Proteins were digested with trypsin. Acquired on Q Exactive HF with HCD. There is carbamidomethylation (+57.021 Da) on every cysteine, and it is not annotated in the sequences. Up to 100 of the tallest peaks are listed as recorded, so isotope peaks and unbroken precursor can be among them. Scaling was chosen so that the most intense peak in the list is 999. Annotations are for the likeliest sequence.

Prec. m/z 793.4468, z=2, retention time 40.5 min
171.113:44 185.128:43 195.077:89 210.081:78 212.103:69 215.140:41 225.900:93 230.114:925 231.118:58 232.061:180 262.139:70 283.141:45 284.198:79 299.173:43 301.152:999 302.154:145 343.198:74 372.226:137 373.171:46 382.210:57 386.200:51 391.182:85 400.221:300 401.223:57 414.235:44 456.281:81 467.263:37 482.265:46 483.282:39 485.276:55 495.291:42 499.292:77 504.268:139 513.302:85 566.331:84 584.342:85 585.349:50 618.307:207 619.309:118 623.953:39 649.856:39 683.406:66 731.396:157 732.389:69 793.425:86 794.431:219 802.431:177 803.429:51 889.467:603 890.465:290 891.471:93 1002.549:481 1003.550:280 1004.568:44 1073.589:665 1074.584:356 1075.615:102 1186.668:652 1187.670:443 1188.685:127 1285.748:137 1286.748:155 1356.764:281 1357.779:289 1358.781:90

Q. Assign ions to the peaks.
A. 171.113 is internal-AV | 185.128 is internal-LA | 212.103 is b2-H2O | 230.114 is b2 | 231.118 is b2 isotope | 262.139 is y2 | 283.141 is b3-H2O | 284.198 is internal-AVL | 299.173 is internal-QAV | 301.152 is b3 | 302.154 is b3 isotope | 343.198 is internal-AISA | 372.226 is a4 | 373.171 is y3-H2O | 382.210 is b4-H2O | 391.182 is y3 | 400.221 is b4 | 401.223 is b4 isotope | 495.291 is b5-H2O | 504.268 is y4 | 513.302 is b5 | 566.331 is b6-H2O | 584.342 is b6 | 585.349 is b6 isotope | 618.307 is y5 | 619.309 is y5 isotope | 731.396 is y6 | 802.431 is y7 | 803.429 is y7 isotope | 889.467 is y8 | 890.465 is y8 isotope | 891.471 is y8 2nd isotope | 1002.549 is y9 | 1003.550 is y9 isotope | 1073.589 is y10 | 1074.584 is y10 isotope | 1186.668 is y11 | 1187.670 is y11 isotope | 1285.748 is y12 | 1286.748 is y12 isotope | 1356.764 is y13 | 1357.779 is y13 isotope | 1358.781 is y13 2nd isotope

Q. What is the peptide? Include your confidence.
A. {"TQAVLAISALNIEDK": "very high"}

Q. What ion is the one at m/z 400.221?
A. m/z 400.221 is identified as b4, representing the first 4 residues (TQAV), charge 1+.